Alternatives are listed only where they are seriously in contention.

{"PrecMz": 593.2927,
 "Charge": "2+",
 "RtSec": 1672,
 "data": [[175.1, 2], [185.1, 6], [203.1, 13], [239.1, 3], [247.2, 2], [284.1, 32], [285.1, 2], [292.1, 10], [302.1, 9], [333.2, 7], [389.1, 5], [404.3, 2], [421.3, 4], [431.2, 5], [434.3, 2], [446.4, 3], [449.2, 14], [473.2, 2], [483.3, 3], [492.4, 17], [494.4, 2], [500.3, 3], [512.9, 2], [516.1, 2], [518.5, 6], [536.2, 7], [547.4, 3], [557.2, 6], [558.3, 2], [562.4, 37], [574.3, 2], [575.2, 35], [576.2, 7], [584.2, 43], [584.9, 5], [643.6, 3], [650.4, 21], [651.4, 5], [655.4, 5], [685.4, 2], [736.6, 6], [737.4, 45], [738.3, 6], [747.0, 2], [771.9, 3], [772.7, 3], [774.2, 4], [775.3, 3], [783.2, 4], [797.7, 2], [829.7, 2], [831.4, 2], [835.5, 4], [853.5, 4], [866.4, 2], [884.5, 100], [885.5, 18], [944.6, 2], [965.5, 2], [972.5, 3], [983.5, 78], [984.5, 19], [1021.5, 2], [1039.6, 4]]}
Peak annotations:
  333.2 y3
  446.4 y4
  547.4 y5
  650.4 y6
  737.4 y7
  884.5 y8
  983.5 y9
  492.4 y9++
  203.1 b2
  302.1 b3
  449.2 b4
  536.2 b5
  853.5 b8
  1039.6 b10
  866.4 y8-H2O
  965.5 y9-H2O
  185.1 b2-H2O
  284.1 b3-H2O
  431.2 b4-H2O
  835.5 b8-H2O
  1021.5 b10-H2O
  175.1 a2
  421.3 a4
  584.2 precursor-H2O++
  651.4 y6 isotope
  738.3 y7 isotope
  885.5 y8 isotope
  984.5 y9 isotope
What it could be:
  TTVFSCTLGEK	99%
Mods: none | Theoretical neutral mass: 1184.5747 Da | Explained intensity: 72% | Protein match: Fatty acid-binding protein 5 (Fabp5, P55053) | Position in protein: 62-72 | Taxon: Rattus norvegicus | Neutral mass: 1184.571 Da | Residues the ladder does not order: G9-E10

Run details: The analysed material came from Rattus norvegicus. The sample: strain: Brown Norway; material: retina. Proteins were subjected to digestion with trypsin. MS used: LTQ Orbitrap Velos. Fragments were measured at unit resolution, so match them within 0.5 m/z.